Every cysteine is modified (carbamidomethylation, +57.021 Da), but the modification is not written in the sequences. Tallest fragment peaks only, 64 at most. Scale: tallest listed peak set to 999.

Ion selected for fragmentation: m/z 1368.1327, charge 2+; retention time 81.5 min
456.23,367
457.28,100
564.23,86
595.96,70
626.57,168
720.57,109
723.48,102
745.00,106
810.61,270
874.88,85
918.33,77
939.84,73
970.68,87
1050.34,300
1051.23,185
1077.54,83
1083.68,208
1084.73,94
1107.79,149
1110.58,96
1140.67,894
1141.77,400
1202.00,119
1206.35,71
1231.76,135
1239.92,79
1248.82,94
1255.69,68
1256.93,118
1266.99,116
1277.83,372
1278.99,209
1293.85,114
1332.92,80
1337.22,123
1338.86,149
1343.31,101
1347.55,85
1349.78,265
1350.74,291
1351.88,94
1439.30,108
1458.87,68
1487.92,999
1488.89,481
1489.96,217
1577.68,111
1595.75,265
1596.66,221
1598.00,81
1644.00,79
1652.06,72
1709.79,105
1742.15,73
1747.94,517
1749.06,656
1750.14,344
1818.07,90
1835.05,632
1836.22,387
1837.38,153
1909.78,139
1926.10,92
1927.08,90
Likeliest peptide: GFEGMDTYSPYPLHGGSEALGLPPSR 0.99
Mods: none
Calculated monoisotopic mass: 2734.2697 Da
Explained intensity: 65%
Protein match: Iron ABC transporter (MXAN_6081, Q1CZF7)
Position in protein: 31-56
Protein's organism: Myxococcus xanthus
Interpreted peaks: {"456.23": "y4", "626.57": "y6 +GL", "810.61": "y8 +AL", "1083.68": "y11 +GSE", "1140.67": "y12 +G", "1277.83": "y13 +H", "1487.92": "y15 +PL", "1747.94": "y17 +PY", "874.88": "y17^2", "1835.05": "y18 +S", "918.33": "y18^2", "1050.34": "y20^2 +TY", "1107.79": "y21^2 +D", "1202.00": "y23^2 +GM", "1458.87": "b13", "1595.75": "b14 +H", "1709.79": "b16 +GG", "1818.07": "y18-NH3", "1577.68": "b14-H2O", "457.28": "y4+i", "1084.73": "y11+i", "1141.77": "y12+i", "1278.99": "y13+i", "1488.89": "y15+i", "1596.66": "b14+i", "1749.06": "y17+i", "1836.22": "y18+i"}

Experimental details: The sample comes from Myxococcus xanthus DK 1622. Sample conditions: strain: DK1622; material: colony cells from interaction zone; medium: CTT agar (1.5%); pairing: wild type with wild type (non-boundary); genotype: wild type. Enzymatic digestion was performed using trypsin. Fragmentation by CID; spectra measured on LTQ Orbitrap Velos. Fragment masses are of low resolution, good to about 0.5 m/z.